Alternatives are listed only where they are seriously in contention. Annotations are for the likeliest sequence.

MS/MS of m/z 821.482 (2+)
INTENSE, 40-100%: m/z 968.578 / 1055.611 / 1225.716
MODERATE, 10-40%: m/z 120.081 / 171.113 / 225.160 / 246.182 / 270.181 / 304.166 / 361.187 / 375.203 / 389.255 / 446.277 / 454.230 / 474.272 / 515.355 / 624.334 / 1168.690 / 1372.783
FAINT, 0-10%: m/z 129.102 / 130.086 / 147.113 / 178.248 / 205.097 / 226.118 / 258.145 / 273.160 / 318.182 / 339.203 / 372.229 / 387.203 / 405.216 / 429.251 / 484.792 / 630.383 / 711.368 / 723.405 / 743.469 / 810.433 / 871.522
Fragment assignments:
ion	m/z
imm(F)	120.081
y1-H2O	129.102
y1-NH3	130.086
y1	147.113
b2	171.113
internal-FG	205.097
internal-PQ	226.118
y2	246.182
internal-GLS	258.145
b3	270.181
internal-GVF	304.166
internal-FGL	318.182
internal-PQL	339.203
internal-GVFG	361.187
internal-FGLS	405.216
a5	446.277
internal-PQLD	454.230
b5	474.272
y9^2	484.792
y5	515.355
internal-PQLDGL	624.334
y6	630.383
y7	743.469
y8	871.522
y9	968.578
y10	1055.611
y11	1168.690
y12	1225.716
y13	1372.783
Matches:
1. IGVFGLSPQLDGLVVK: 50%
2. IGVFGLSPQIDGLVVK: 50%

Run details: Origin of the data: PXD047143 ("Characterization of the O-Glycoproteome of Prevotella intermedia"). Biological source: Prevotella intermedia ATCC 25611 = DSM 20706. Digestion of the proteins employed trypsin. Data acquired on Orbitrap Fusion Lumos.